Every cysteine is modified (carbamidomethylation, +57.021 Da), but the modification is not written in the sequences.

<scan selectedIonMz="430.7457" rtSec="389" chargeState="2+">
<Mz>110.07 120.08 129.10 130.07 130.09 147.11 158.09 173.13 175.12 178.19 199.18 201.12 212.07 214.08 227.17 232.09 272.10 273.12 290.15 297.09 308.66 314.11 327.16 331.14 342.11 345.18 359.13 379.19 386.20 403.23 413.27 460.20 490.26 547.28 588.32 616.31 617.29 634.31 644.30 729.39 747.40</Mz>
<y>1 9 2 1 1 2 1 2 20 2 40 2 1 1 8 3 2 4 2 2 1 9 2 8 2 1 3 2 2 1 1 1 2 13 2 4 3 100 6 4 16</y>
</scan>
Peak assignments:
158.09 y(1)-NH3
173.13 int. LS-CO
175.12 y(1)
199.18 a(2)
201.12 int. LS
214.08 int. SGS-H2O
227.17 b(2)
232.09 int. SGS
273.12 y(2)-NH3
290.15 y(2)
308.66 y(6)-H2O++
345.18 int. LSGS
386.20 y(3)-NH3
403.23 y(3)
490.26 y(4)
547.28 y(5)
616.31 y(6)-H2O
617.29 y(6)-NH3
634.31 y(6)
729.39 y(7)-H2O
747.40 y(7)
Candidate sequences:
* LLSGSLDR - 0.99
PTMs: none
Theoretical neutral mass: 859.4763 Da
Mass error: +0.6 ppm
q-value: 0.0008
Observed mass: 859.477 Da
Order taken from the database: none

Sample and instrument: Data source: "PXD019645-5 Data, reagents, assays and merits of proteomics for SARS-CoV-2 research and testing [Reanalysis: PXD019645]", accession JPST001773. Digest: trypsin. Measurements were performed with Orbitrap Fusion Lumos as the instrument.